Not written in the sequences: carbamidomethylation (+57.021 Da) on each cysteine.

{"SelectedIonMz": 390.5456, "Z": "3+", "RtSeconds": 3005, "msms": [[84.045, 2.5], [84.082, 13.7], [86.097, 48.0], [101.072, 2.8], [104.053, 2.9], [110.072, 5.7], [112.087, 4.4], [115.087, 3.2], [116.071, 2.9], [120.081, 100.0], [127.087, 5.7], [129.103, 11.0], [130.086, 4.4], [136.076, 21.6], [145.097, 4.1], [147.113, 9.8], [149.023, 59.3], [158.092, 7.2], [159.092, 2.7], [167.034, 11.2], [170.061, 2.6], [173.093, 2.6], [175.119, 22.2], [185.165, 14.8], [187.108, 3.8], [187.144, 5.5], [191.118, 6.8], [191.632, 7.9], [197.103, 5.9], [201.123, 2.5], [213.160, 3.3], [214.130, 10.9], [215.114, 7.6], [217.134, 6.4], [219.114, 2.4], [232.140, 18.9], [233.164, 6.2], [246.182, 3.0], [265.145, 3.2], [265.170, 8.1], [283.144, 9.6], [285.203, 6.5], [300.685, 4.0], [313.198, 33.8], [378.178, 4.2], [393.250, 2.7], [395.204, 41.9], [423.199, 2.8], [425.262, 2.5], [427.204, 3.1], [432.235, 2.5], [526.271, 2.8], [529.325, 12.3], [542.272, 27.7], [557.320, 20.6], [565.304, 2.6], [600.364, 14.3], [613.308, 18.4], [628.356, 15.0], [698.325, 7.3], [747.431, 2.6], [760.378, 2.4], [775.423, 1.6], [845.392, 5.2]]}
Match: GRVPFAFYGR - 99%
Modified residues: none | Elemental formula: C56H80N16O12 | Calculated mass: 1168.6142 Da | Measured neutral mass: 1168.615 Da | Residues whose order the peaks leave open: G1-R2
Peak identities: 175.12 -> y1, 232.14 -> y2, 395.20 -> y3, 542.27 -> y4, 613.31 -> y5, 760.38 -> y6, 214.13 -> b2, 313.20 -> b3, 557.32 -> b5, 628.36 -> b6, 775.42 -> b7, 158.09 -> y1-NH3, 215.11 -> y2-NH3, 378.18 -> y3-NH3, 197.10 -> b2-NH3, 285.20 -> a3, 529.33 -> a5, 600.36 -> a6, 747.43 -> a7, 191.12 -> internal FA-CO, 219.11 -> internal FA, 112.09 -> immonium R-NH3, 120.08 -> immonium F, 136.08 -> immonium Y

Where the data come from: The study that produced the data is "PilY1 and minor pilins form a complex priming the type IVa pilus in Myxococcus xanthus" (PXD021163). This one is from Myxococcus xanthus DK 1622. Cleavage enzyme: trypsin. The instrument in this experiment was Q Exactive.